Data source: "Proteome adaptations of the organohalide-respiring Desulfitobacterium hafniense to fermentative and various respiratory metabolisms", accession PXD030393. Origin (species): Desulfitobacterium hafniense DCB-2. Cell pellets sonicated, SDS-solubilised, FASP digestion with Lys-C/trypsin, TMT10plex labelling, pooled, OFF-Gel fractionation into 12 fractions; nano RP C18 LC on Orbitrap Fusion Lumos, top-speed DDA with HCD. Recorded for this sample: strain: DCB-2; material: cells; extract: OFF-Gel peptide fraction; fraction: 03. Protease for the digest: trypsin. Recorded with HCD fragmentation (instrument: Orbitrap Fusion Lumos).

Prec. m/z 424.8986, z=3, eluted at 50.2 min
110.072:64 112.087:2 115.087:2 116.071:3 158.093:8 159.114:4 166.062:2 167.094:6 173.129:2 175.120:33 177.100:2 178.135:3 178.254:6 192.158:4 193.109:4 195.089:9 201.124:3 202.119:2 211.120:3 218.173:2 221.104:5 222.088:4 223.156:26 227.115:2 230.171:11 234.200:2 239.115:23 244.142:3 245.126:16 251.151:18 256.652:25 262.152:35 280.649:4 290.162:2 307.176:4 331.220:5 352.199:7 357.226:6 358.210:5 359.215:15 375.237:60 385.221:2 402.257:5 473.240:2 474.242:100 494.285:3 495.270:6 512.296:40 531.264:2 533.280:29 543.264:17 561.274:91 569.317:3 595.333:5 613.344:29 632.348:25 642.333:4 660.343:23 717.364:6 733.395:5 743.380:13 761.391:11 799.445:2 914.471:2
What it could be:
  [TMT6plex]-EDSVTHISR (very high)
Modifications: a TMT 6/10/11-plex tag on the N-terminus
Elemental formula: C50[13C]4H90N15[15N]O19
Monoisotopic mass: 1271.6673 Da
Precursor mass error: +5.3 ppm
Bonds covered: 8 of 8
Protein: Putative signal transduction protein with CBS and DRTGG domains (Dhaf_2409, B8FTK3)
Organism: Desulfitobacterium hafniense
Observed mass: 1271.674 Da
Order taken from the database: none
Ion assignments:
474.242 → b2+
561.274 → b3+
110.072 → imm H
375.237 → y3+
512.296 → y4+
262.152 → y2+
175.120 → y1+
613.344 → y5+
533.280 → a3+
223.156 → internal HI-CO
632.348 → a4+
256.652 → y4++
239.115 → internal TH
660.343 → b4+
251.151 → internal HI
543.264 → b3-H2O+
245.126 → y2-NH3+
359.215 → b1+
743.380 → b5-H2O+
761.391 → b5+
230.171 → intact tag
158.093 → y1-NH3+
352.199 → internal THI
495.270 → y4-NH3+
357.226 → y3-H2O+
358.210 → y3-NH3+
331.220 → a1+
733.395 → a5+
221.104 → internal TH-H2O
595.333 → y5-H2O+
307.176 → y5++
642.333 → b4-H2O+
211.120 → internal TH-CO
201.124 → internal VT
494.285 → y4-H2O+
244.142 → y2-H2O+
173.129 → internal VT-CO
914.471 → y8+
799.445 → y7+
112.087 → imm R-NH3